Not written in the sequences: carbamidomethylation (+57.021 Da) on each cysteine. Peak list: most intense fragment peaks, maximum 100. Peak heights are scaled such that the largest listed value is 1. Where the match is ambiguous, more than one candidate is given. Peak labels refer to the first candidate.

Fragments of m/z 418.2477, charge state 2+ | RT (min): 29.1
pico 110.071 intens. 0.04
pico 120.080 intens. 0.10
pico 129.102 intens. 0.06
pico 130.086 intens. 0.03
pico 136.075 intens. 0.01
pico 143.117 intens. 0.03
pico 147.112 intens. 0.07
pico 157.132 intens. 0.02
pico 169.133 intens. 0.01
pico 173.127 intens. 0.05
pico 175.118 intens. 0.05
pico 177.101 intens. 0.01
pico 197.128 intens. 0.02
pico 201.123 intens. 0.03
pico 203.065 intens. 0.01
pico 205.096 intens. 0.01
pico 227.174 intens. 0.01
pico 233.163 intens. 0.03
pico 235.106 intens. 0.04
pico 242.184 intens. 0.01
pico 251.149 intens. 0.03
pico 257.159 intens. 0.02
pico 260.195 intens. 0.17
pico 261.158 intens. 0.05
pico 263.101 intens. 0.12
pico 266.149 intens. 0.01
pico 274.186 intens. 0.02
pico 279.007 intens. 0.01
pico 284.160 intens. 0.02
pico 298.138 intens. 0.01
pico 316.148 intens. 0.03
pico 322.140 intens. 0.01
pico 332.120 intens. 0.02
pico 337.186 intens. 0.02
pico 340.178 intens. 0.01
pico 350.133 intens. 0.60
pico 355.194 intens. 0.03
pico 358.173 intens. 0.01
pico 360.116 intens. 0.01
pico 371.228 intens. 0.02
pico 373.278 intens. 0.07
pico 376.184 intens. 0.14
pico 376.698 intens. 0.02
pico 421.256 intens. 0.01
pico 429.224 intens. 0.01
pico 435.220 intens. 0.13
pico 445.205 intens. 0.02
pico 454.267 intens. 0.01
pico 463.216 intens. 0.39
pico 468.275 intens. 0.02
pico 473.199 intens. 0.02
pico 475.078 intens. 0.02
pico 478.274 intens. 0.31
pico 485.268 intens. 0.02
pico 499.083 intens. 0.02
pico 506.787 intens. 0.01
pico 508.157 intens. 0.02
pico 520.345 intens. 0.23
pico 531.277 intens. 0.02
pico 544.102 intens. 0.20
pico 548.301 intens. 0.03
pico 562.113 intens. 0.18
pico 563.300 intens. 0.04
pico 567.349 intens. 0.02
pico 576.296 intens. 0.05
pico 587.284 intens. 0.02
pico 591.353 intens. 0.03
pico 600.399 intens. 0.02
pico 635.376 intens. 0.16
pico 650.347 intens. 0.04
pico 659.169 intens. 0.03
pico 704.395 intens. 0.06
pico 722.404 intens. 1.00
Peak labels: y1 +K (147.112), y2 +I (260.195), y3 +L (373.278), y4 +F (520.345), y5 +D (635.376), y6 +S (722.404), b2 +LS (201.123), b3 +D (316.148), b4 +F (463.216), b5 +L (576.296), y1-18 (129.102), y1-17 (130.086), y2-18 (242.184), y6-18 (704.395), b3-18 (298.138), b4-18 (445.205), a2 (173.127), a4 (435.220), a5 (548.301), int. SD (203.065), int. LI (227.174), int. FL-28 (233.163), int. DF-28 (235.106), int. FL (261.158), int. DF (263.101), int. SDF-18 (332.120), int. SDF (350.133), int. DFL (376.184), imm F (120.080)
Proposed peptides:
#1 LSDFLIK - 0.99
PTMs: none
Molecular formula: C40H66N8O11
Monoisotopic mass: 834.4851 Da
Precursor error: -5.1 ppm
Intensity explained: 71%
Bonds covered: 6 of 6
Precursor neutral mass: 834.481 Da
Order not fixed by the main ion series: none

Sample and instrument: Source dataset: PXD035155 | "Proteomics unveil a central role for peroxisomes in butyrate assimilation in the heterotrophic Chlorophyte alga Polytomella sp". Derived from Polytomella sp. SAG 198.80. Sample conditions: strain: SAG 198.80; material: cells; medium: HAP medium with acetate (1 gC/L); time: exponential growth phase. The peptides come from proteins digested with trypsin. Spectrometer: Q Exactive HF.